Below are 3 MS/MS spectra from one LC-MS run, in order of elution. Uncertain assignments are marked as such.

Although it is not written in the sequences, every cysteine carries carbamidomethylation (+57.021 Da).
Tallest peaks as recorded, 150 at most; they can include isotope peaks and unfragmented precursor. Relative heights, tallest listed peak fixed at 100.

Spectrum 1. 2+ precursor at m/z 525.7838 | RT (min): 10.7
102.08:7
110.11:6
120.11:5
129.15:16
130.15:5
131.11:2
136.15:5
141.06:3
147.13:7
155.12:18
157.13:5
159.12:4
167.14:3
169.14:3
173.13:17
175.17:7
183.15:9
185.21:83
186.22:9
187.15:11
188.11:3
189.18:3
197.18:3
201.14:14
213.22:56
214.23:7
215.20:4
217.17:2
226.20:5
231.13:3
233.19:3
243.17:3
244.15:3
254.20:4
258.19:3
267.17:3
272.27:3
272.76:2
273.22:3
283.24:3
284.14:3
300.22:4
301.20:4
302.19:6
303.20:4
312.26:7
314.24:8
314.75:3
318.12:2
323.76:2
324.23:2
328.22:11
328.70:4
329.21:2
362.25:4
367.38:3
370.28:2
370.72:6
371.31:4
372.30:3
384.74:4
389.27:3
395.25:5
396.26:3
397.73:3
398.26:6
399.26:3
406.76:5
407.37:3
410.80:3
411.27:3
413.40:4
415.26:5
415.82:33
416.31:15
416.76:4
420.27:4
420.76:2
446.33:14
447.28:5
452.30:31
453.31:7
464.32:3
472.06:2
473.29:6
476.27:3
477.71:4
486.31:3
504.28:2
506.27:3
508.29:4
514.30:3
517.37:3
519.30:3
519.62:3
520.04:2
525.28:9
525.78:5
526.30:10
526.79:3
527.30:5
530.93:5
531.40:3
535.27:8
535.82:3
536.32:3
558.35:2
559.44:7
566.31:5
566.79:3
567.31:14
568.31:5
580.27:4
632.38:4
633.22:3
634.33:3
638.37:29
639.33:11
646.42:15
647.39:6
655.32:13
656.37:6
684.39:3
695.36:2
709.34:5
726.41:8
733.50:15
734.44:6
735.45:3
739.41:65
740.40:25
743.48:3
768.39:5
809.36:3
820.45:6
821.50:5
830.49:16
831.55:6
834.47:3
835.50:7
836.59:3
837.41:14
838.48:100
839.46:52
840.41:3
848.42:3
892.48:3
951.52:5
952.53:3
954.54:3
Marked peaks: 175.17 -> y1+; 452.30 -> y4+; 567.31 -> y5+; 638.37 -> y6+; 739.41 -> y7+; 838.48 -> y8+; 951.52 -> y9+; 213.22 -> b2+; 312.26 -> b3+; 413.40 -> b4+; 820.45 -> y8-H2O+; 185.21 -> a2+; 136.15 -> Y immonium; 453.31 -> y4+ isotope; 568.31 -> y5+ isotope; 639.33 -> y6+ isotope; 740.40 -> y7+ isotope; 839.46 -> y8+ isotope; 952.53 -> y9+ isotope
Rank 1: VIVTADGGYR
Match confidence: 99%
Stretches of unproven order: G7-Y9

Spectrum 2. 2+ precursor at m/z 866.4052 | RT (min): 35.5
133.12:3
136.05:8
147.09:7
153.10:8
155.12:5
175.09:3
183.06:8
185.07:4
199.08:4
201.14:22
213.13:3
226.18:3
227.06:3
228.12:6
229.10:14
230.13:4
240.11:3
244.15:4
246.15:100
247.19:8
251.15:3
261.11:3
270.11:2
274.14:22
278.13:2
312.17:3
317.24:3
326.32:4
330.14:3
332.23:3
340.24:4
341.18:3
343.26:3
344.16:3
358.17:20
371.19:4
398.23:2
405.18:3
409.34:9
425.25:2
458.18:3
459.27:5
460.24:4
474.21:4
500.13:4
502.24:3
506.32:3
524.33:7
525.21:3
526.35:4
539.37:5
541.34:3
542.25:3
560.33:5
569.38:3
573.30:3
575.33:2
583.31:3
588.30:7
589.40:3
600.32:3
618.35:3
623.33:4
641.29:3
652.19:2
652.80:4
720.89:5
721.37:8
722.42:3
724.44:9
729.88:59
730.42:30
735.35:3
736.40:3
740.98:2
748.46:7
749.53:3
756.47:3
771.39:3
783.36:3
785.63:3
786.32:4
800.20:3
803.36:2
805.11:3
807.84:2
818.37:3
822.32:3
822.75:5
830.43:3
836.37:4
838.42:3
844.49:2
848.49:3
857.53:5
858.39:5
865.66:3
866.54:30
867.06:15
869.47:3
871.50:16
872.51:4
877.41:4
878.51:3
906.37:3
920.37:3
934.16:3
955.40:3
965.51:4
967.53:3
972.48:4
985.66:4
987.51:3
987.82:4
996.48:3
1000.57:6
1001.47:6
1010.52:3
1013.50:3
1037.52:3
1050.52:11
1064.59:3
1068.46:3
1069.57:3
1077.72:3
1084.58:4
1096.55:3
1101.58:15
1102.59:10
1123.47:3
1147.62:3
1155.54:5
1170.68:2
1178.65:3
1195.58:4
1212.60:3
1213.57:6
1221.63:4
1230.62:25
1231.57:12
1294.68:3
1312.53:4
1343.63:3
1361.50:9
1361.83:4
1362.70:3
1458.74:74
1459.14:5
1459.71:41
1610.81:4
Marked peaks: 147.09 -> y1+; 409.34 -> y3+; 524.33 -> y4+; 623.33 -> y5+; 724.44 -> y6+; 871.50 -> y7+; 1000.57 -> y8+; 1101.58 -> y9+; 1230.62 -> y10+; 1361.50 -> y11+; 1458.74 -> y12+; 729.88 -> y12++; 274.14 -> b2+; 371.19 -> b3+; 502.24 -> b4+; 229.10 -> y2-NH3+; 506.32 -> y4-H2O+; 1084.58 -> y9-NH3+; 1212.60 -> y10-H2O+; 1213.57 -> y10-NH3+; 1343.63 -> y11-H2O+; 133.12 -> a1+; 343.26 -> a3+; 474.21 -> a4+; 246.15 -> a2+ or y2+; 136.05 -> Y immonium; 872.51 -> y7+ isotope; 1102.59 -> y9+ isotope; 1231.57 -> y10+ isotope
Rank 1: CIPMETEFTVDYVK
Match confidence: 99%
Stretches of unproven order: C1-I2, Y12-V13

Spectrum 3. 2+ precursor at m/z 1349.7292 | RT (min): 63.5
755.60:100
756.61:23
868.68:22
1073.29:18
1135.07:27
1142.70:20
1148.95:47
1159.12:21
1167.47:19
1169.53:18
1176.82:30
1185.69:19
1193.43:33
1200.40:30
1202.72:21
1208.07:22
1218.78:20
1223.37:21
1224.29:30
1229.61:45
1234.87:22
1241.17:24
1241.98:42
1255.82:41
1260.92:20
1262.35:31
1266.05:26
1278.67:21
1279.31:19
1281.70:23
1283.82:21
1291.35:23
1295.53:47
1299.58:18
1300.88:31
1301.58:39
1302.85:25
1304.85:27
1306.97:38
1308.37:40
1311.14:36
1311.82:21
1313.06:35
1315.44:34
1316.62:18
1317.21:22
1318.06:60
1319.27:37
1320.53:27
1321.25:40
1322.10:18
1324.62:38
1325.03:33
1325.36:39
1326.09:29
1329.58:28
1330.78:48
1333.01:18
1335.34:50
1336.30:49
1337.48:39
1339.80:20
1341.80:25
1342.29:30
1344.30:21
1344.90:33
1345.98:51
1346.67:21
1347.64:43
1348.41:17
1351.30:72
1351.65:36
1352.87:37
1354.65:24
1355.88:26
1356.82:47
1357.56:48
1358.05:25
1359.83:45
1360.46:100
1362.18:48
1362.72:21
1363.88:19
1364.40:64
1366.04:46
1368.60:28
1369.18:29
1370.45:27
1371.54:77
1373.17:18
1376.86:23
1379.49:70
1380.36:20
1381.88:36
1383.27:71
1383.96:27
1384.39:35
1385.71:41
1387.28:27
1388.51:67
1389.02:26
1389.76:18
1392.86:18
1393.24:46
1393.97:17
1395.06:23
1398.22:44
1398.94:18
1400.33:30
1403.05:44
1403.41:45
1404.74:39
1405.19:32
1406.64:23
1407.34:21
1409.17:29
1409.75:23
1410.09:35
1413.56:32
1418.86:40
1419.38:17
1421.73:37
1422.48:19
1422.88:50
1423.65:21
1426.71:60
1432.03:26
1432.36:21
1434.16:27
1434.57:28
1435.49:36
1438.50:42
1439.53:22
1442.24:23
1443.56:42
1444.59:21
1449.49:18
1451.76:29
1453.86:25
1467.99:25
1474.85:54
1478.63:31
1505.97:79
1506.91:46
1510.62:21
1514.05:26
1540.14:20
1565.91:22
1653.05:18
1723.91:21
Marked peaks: 755.60 -> y7+; 868.68 -> y8+; 1505.97 -> y14+; 1653.05 -> y15+; 1723.91 -> y16+; 1193.43 -> b11+; 756.61 -> y7+ isotope; 1506.91 -> y14+ isotope
Rank 1: GLNDLGFEEAFPIQEAVIPVLLTGR
Match confidence: 60%

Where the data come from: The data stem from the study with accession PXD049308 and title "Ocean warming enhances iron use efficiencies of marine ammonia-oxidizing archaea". Species sampled: Nitrosopumilus maritimus SCM1. Recorded for this sample: strain: SCM1; material: whole cells; medium: trace metal clean medium with 1 mM ammonia. Enzyme: trypsin. Recorded on Orbitrap Fusion. Fragment m/z values are accurate only to about 0.5.